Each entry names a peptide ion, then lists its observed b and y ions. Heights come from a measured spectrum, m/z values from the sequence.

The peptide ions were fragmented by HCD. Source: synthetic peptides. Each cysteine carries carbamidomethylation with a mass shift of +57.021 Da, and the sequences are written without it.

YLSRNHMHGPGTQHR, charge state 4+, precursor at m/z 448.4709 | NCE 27
m/z 156.593 (3) <y2++> | m/z 175.119 (19) <y1> | m/z 277.155 (5) <b2> | m/z 297.151 (12) <y8+++> | m/z 312.178 (38) <y2> |
m/z 340.831 (5) <y9+++> | m/z 348.183 (15) <y6++> | m/z 366.175 (5) <b9+++> | m/z 376.694 (27) <y7++> | m/z 417.533 (12) <b11+++> |
m/z 440.236 (29) <y3> | m/z 445.223 (60) <y8++> | m/z 451.719 (6) <b7++> | m/z 493.902 (5) <b13+++> | m/z 505.576 (100) <y13+++> |
m/z 510.743 (3) <y9++> | m/z 520.248 (12) <b8++> | m/z 541.284 (3) <y4> | m/z 543.271 (78) <y14+++> | m/z 548.759 (28) <b9++> |
m/z 598.306 (15) <y5> | m/z 625.796 (14) <b11++> | m/z 634.331 (6) <b5> | m/z 695.358 (22) <y6> | m/z 740.349 (5) <b13++> |
m/z 752.380 (23) <y7> | m/z 771.390 (24) <b6> | m/z 902.430 (13) <b7>

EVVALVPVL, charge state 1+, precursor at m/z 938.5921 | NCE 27
m/z 229.118 (5) <b2> | m/z 231.170 (1) <y2> | m/z 328.187 (10) <b3> | m/z 328.223 (23) <y3> | m/z 399.224 (39) <b4> |
m/z 427.292 (7) <y4> | m/z 512.308 (100) <b5> | m/z 611.376 (26) <b6> | m/z 708.429 (2) <b7>

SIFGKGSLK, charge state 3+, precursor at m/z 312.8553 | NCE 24
m/z 147.113 (14) <y1> | m/z 201.123 (11) <b2> | m/z 260.197 (2) <y2> | m/z 266.676 (3) <y5++> | m/z 295.187 (10) <y6++> |
m/z 347.229 (2) <y3> | m/z 368.721 (100) <y7++> | m/z 404.250 (14) <y4> | m/z 425.263 (5) <y8++> | m/z 532.345 (9) <y5> |
m/z 589.367 (39) <y6> | m/z 736.435 (4) <y7>

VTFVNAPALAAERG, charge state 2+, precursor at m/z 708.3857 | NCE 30
m/z 201.123 (10) <b2> | m/z 348.192 (11) <b3> | m/z 361.183 (8) <y3> | m/z 392.719 (6) <y8++> | m/z 432.220 (7) <y4> |
m/z 447.260 (4) <b4> | m/z 503.257 (8) <y5> | m/z 561.303 (2) <b5> | m/z 616.341 (4) <y6> | m/z 632.340 (8) <b6> |
m/z 687.378 (4) <y7> | m/z 784.431 (100) <y8> | m/z 855.468 (25) <y9> | m/z 969.511 (57) <y10> | m/z 1068.580 (16) <y11> |
m/z 1215.648 (8) <y12>